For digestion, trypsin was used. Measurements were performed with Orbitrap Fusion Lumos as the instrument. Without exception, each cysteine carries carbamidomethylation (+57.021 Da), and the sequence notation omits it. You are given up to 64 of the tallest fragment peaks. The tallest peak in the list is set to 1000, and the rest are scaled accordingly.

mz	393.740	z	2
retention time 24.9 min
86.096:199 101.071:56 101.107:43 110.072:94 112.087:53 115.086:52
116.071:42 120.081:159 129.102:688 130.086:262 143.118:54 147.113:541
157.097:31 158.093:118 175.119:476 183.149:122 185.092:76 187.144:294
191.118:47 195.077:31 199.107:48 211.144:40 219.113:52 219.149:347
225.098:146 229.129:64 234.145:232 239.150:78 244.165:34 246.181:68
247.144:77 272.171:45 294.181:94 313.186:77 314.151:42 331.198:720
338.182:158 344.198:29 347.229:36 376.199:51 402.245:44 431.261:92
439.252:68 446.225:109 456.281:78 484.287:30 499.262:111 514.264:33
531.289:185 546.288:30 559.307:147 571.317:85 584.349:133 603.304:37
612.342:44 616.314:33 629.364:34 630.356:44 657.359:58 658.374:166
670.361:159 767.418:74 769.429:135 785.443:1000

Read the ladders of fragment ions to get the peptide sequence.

Charge 2+ and m/z 393.740 put the neutral mass of the precursor at 785.465 Da.

y series, read from the C-terminus, starting from water plus a proton (19.018):
y? 331.198: +312.180 = an open gap
y? 446.225: +115.027 = D
y? 559.307: +113.082 = L/I
y? 658.374: +99.067 = V
MH+ - last y ion: 128.10 = K

The b series goes from the N-terminus, and its starting value is a proton (1.007):
b? 456.281: +455.274 = an open gap
b? 584.349: +128.068 = Q
From the last b ion to the whole peptide (MH+ - H2O): 184.11 = a gap that may be A + L/I (this step gives no order)

Putting the steps together: KVLDQ(184.11 Da). This is not a full sequence. Each L may be isoleucine.

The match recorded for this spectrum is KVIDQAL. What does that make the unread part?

AL accounts for the 184.11 gap (calc. 184.121).
Whole peptide: calculated 785.465 Da, measured 785.465.

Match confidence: strong
Marked peaks: 86.096 is immonium L/I | 101.071 is immonium Q | 101.107 is a1 | 211.144 is b2-NH3 | 313.186 is y3-H2O | 331.198 is y3 | 439.252 is b4-NH3 | 446.225 is y4 | 456.281 is b4 | 559.307 is y5 | 584.349 is b5 | 658.374 is y6